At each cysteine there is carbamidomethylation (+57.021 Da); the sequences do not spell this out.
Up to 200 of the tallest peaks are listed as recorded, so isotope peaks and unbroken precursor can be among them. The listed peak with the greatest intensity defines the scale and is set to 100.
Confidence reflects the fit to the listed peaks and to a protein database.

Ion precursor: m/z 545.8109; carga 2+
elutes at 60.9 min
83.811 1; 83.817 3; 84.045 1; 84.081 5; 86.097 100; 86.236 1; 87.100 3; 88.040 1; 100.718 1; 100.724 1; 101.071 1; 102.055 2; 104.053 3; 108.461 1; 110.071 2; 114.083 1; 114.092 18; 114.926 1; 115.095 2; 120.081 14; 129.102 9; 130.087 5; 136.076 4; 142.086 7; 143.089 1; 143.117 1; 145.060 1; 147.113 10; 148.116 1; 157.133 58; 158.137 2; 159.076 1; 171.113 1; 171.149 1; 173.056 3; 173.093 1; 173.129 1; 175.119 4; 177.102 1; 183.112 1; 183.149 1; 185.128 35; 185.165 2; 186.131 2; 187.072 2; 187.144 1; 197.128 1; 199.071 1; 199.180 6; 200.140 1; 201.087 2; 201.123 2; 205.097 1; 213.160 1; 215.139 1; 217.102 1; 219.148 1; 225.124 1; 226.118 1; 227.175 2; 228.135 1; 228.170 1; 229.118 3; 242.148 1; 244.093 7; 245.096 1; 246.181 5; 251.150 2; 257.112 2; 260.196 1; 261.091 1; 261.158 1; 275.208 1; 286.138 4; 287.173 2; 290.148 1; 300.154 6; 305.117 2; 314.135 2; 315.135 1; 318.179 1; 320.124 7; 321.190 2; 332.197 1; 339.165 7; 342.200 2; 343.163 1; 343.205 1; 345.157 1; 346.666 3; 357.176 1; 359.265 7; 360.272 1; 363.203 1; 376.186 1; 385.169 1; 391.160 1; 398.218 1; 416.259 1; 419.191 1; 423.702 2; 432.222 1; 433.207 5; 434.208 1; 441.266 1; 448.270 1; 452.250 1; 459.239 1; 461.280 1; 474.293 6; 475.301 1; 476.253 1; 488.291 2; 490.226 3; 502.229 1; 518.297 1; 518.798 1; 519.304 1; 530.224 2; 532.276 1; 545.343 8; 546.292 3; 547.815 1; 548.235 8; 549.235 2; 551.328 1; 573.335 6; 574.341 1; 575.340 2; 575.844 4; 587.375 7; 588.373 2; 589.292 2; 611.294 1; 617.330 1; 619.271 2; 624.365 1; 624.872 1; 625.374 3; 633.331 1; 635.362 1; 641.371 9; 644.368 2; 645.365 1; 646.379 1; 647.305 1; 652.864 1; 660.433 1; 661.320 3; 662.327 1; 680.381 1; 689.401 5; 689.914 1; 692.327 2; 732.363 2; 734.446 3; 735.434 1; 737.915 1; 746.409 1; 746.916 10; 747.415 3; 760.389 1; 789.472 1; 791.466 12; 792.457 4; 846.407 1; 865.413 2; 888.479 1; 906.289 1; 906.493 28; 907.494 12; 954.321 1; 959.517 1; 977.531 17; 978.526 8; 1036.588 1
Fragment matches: 147.113 -> y1 | 246.181 -> y2 | 359.265 -> y3 | 474.293 -> y4 | 587.375 -> y5 | 734.446 -> y6 | 791.466 -> y7 | 906.493 -> y8 | 977.531 -> y9 | 185.128 -> b2 | 300.154 -> b3 | 357.176 -> b4 | 617.330 -> b6 | 732.363 -> b7 | 129.102 -> y1-H2O | 130.087 -> y1-NH3 | 228.170 -> y2-H2O | 888.479 -> y8-H2O | 959.517 -> y9-H2O | 339.165 -> b4-H2O | 157.133 -> a2 | 145.060 -> int. DG-CO | 159.076 -> int. AD-CO | 173.056 -> int. DG | 177.102 -> int. GF-CO | 185.165 -> int. IV-CO | 187.072 -> int. AD | 201.123 -> int. LD-CO | 205.097 -> int. GF | 213.160 -> int. IV | 229.118 -> int. LD | 244.093 -> int. ADG | 261.158 -> int. FL | 318.179 -> int. GFL | 320.124 -> int. DGF | 342.200 -> int. LDI | 376.186 -> int. FLD | 391.160 -> int. ADGF | 433.207 -> int. DGFL | 84.081 -> imm K-NH3 | 86.097 -> imm L/I | 88.040 -> imm D | 120.081 -> imm F | 87.100 -> imm L/I M+1 | 148.116 -> y1 M+1 | 158.137 -> a2 M+1 | 186.131 -> b2 M+1 | 245.096 -> int. ADG M+1 | 343.205 -> int. LDI M+1 | 360.272 -> y3 M+1 | 434.208 -> int. DGFL M+1 | 475.301 -> y4 M+1 | 588.373 -> y5 M+1 | 907.494 -> y8 M+1 | 978.526 -> y9 M+1
Leading candidate: LADGFLDIVK
Confidence: 99%
Other candidates: n/a
PTMs: none | Elemental formula: C51H83N11O15 | Monoisotopic mass: 1089.6070 Da | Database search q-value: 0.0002 | Protein match: Uncharacterized protein (PSYICH_LOCUS5164, A0A9P0CT99) | Protein positions: 139-148 | Neutral mass: 1089.607 Da

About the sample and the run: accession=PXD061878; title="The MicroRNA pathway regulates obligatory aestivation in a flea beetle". Species: Psylliodes chrysocephalus. Recorded for this sample: material: whole body, adult females (pool of 4). The proteins were cleaved with trypsin. MS/MS on Q Exactive, fragmentation by HCD.